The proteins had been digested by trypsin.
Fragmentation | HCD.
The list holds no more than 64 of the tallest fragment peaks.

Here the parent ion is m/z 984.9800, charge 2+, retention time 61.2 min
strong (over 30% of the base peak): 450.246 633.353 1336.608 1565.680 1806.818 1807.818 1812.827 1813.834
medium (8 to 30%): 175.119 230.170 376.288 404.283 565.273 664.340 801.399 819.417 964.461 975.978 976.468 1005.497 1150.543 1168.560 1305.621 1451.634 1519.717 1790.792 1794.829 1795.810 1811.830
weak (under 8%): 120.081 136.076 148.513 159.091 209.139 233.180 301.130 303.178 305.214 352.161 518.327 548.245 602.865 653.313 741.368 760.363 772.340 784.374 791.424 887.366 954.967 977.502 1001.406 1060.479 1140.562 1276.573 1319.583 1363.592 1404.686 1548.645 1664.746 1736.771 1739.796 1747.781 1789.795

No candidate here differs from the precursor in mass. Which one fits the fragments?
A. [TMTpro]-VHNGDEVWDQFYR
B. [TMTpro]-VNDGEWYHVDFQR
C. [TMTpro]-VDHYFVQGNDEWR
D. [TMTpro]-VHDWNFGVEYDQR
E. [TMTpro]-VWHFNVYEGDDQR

Chosen: B ([TMTpro]-VNDGEWYHVDFQR).

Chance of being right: 0.99
Assignments:
| m/z | ion |
|---|---|
| 175.119 | y1 |
| 303.178 | y2 |
| 450.246 | y3 |
| 565.273 | y4 |
| 664.340 | y5 |
| 801.399 | y6 |
| 964.461 | y7 |
| 1150.543 | y8 |
| 1336.608 | y10 |
| 1451.634 | y11 |
| 1565.680 | y12 |
| 404.283 | b1 |
| 518.327 | b2 |
| 633.353 | b3 |
| 819.417 | b5 |
| 1005.497 | b6 |
| 1168.560 | b7 |
| 1305.621 | b8 |
| 653.313 | b8^2 |
| 1404.686 | b9 |
| 1519.717 | b10 |
| 760.363 | b10^2 |
| 1794.829 | b12 |
| 548.245 | y4-NH3 |
| 784.374 | y6-NH3 |
| 1319.583 | y10-NH3 |
| 1548.645 | y12-NH3 |
| 376.288 | a1 |
| 791.424 | a5 |
| 977.502 | a6 |
| 1140.562 | a7 |
| 975.978 | parent-H2O^2 |
| 976.468 | parent-NH3^2 |
| 301.130 | int. YH |
| 352.161 | int. HVD |
| 120.081 | imm(F) |
| 136.076 | imm(Y) |
| 159.091 | imm(W) |
| 305.214 | intact tag |